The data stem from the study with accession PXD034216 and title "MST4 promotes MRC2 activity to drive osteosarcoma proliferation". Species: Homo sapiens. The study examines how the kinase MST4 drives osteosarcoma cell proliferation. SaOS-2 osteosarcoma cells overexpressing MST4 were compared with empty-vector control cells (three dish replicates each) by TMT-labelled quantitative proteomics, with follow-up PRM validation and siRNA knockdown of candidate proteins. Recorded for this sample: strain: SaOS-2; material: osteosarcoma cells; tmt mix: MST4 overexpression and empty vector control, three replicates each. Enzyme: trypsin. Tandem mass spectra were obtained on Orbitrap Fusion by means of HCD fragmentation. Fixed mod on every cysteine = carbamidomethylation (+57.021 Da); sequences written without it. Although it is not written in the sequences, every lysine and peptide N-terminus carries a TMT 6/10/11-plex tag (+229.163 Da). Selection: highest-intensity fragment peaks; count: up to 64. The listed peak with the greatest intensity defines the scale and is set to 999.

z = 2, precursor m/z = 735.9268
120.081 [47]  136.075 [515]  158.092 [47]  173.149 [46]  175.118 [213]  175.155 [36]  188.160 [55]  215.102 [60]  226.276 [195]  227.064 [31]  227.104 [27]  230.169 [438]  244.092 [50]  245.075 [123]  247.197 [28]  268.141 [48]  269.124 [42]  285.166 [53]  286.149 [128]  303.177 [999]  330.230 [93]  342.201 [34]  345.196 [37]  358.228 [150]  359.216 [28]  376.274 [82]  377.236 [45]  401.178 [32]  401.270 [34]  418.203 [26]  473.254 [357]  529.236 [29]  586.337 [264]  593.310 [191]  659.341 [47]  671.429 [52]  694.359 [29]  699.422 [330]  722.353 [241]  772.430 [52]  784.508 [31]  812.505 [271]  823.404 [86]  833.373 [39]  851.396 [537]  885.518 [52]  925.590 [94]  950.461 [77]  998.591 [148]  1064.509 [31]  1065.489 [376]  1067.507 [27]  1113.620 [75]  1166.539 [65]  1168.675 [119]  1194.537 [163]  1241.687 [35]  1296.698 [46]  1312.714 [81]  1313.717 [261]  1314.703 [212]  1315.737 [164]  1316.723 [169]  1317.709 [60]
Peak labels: 175.12 = y1 +R, 303.18 = y2 +Q, 418.20 = y3 +D, 659.34 = y5 +LQ, 772.43 = y6 +L, 885.52 = y7 +L, 998.59 = y8 +L, 1113.62 = y9 +D, 358.23 = b1 +Q, 473.25 = b2 +D, 586.34 = b3 +L, 699.42 = b4 +L, 812.51 = b5 +L, 925.59 = b6 +L, 1168.68 = b8 +QD, 158.09 = y1-NH3, 285.17 = y2-H2O, 286.15 = y2-NH3, 401.18 = y3-NH3, 529.24 = y4-NH3, 330.23 = a1, 671.43 = a4, 784.51 = a5, 244.09 = int QD, 342.20 = int DLL, 230.17 = cleaved tag
Putative IDs:
1) QDLLLLQDQR (almost certain)
Mods: only the fixed ones
Molecular formula: C61[13C]4H112N17[15N]O20
Calculated mass: 1469.8405 Da
Mass error: -1.0 ppm
Intensity explained: 49%
Bond coverage: 9 of 9
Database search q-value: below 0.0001
Protein match: HAUS augmin-like complex subunit 5 (HAUS5, O94927)
Species: Homo sapiens
Stretches of unproven order: none